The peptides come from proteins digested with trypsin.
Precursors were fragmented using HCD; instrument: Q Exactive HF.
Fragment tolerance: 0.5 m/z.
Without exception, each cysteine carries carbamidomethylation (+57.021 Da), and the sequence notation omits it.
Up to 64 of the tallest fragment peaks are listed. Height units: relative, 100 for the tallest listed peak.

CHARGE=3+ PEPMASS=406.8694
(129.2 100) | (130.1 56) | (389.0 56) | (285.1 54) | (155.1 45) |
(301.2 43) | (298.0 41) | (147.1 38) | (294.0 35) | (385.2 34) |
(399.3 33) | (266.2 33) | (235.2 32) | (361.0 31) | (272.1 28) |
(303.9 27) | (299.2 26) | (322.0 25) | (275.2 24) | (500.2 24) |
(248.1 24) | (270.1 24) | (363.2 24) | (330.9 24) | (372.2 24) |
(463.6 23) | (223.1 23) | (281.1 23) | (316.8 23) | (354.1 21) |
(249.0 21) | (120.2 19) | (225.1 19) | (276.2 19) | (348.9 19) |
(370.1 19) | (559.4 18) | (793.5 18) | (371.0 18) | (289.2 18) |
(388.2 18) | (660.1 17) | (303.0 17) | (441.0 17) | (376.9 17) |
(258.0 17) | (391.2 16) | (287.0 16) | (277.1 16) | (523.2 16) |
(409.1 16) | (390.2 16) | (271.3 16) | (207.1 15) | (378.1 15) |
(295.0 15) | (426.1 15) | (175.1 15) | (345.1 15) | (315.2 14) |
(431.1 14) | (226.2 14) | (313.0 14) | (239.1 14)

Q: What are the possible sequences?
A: HCKPHHQFK - 99%

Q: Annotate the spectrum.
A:
imm. F 120.2
y1-H2O 129.2
y1 147.1
a2 270.1
y2 294.0
b2 298.0
b5^2+ 330.9
y5^2+ 348.9
b6^2+ 399.3
b3-NH3 409.1
b3 426.1
b4 523.2
y4 559.4
b5 660.1
y6 793.5

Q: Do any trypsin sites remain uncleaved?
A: No site was missed.

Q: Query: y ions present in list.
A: y1, y2, y4, y5 and y6.

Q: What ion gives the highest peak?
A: The ion at m/z 129.2 is y1-H2O, corresponding to the last residue (K), charge 1+ after loss of water.

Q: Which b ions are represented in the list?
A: b2, b3, b4, b5 and b6.